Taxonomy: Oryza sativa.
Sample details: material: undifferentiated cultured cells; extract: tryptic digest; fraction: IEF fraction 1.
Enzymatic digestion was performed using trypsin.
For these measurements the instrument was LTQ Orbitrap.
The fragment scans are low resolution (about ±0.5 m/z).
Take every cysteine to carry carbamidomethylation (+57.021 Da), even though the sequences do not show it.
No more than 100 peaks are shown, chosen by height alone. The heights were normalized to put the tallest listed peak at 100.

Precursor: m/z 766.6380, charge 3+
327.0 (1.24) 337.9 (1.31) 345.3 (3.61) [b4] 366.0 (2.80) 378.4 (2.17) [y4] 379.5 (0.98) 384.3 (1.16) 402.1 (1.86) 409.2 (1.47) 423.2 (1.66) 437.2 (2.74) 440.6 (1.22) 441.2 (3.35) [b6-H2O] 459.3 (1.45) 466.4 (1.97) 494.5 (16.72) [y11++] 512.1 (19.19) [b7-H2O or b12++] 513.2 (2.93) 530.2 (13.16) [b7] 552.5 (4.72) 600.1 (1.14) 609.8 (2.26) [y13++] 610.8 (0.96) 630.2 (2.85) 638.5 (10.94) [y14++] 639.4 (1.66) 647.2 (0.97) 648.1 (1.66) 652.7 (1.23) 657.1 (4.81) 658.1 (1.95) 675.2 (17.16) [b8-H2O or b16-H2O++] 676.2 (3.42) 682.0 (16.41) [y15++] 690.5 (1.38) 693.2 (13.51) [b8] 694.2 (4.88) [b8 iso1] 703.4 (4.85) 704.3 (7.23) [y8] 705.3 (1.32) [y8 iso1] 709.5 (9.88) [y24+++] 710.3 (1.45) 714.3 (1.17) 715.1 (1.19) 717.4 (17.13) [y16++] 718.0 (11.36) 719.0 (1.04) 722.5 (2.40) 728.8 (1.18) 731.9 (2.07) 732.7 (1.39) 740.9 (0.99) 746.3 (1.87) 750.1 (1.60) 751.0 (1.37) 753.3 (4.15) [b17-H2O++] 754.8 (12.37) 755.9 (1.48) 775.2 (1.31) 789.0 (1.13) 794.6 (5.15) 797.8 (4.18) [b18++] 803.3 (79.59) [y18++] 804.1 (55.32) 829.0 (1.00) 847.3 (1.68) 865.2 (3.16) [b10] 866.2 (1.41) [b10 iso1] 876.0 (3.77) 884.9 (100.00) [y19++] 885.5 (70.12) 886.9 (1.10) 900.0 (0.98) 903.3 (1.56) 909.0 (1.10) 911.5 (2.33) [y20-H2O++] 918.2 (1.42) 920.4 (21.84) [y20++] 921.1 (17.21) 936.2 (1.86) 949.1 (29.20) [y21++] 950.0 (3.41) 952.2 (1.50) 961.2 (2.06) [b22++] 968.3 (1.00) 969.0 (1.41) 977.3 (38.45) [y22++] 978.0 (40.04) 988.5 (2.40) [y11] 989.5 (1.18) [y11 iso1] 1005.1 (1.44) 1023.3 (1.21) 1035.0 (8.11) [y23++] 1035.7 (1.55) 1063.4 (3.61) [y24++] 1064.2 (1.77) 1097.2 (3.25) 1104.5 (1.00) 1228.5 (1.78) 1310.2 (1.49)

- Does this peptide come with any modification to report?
  Nope.

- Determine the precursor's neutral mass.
  In daltons, 2296.892, from (m/z − 1.00728) × 3.

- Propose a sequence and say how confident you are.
  DGGDGGAYGDASGDDGRAPGGDSSGK - 99%

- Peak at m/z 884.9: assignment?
  m/z 884.9 is due to y19++, that is, the last 19 residues (YGDASGDDGRAPGGDSSGK), charge 2+.

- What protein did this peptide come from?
  RRM domain-containing protein (OsJ_05928, B9F4C0), residues 155 to 180; the same sequence is also encoded elsewhere (other genes: 2).

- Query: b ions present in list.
  b4, b7, b8, b10, b18 and b22.

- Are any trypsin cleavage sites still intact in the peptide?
  The chain stayed uncut after R17, which makes 1.